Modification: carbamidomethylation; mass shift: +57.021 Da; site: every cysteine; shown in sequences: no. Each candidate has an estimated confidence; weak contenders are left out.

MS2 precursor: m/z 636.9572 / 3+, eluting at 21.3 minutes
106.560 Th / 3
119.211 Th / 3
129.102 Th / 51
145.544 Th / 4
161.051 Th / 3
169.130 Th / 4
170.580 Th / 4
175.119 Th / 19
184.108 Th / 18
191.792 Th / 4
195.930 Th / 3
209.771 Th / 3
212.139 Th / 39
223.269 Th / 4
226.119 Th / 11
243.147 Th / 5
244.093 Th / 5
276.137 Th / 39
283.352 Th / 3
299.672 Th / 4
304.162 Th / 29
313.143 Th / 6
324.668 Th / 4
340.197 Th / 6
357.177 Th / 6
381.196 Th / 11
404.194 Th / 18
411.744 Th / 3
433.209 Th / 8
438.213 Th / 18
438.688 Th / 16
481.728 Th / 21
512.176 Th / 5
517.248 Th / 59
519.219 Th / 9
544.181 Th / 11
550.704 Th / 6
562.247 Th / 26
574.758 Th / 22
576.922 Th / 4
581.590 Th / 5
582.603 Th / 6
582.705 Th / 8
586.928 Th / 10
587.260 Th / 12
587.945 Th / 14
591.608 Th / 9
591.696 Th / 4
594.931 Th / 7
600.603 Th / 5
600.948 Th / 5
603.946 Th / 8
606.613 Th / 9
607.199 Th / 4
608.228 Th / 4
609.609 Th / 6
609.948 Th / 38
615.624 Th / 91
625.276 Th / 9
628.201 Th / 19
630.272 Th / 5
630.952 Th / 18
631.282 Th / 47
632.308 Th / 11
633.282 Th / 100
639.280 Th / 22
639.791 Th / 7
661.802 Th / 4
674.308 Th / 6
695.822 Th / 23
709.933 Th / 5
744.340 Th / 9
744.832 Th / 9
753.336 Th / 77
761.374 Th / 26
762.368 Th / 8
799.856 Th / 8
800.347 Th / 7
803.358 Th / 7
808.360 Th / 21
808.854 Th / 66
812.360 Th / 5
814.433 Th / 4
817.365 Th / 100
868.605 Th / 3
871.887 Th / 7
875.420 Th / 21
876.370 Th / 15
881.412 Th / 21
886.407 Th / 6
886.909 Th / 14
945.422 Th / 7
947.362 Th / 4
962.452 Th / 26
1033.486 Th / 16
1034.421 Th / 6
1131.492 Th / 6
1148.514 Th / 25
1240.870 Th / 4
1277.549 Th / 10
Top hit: M[Oxidation]KQDLEDASNKAEEER
Certainty: confident, 99%
Other candidates: n/a
Chemical formula: C75H125N23O33S; Monoisotopic mass: 1907.8531 Da; Precursor mass error: -1.7 ppm; Cleavages seen: 15 of 15; Precursor neutral mass: 1907.850 Da; Residues the ladder does not order: none
Peak labels: y14++ 817.365, y5 633.282, p-CH4SO+++ 615.624, y13++ 753.336, y14-NH3++ 808.854, y9++ 517.248, p-NH3+++ 631.282, b2 276.137, b2-CH4SO 212.139, y2 304.162, y6 761.374, y8 962.452, y4 562.247, y10 1148.514, y12++ 695.822, y11++ 639.280, y14-H2O++ 808.360, y15++ 881.412, y7 875.420, y8++ 481.728, y1 175.119, y7++ 438.213, b3 404.194, p-H2O+++ 630.952, y9 1033.486, b7++ 438.688, b7 876.370, y15+++ 587.945, y6++ 381.196, b5 632.308, y11 1277.549, y6-NH3 744.340, b4 519.219, y13-NH3++ 744.832, y3 433.209, y8-NH3 945.422, b14++ 803.358, b12++ 674.308, y10-NH3 1131.492, int QDL 357.177, b3-CH4SO 340.197, int QD 244.093, b11-NH3++ 630.272

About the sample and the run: In terms of species, the sample is from Homo sapiens. The digestion used trypsin. Dissociation method: HCD.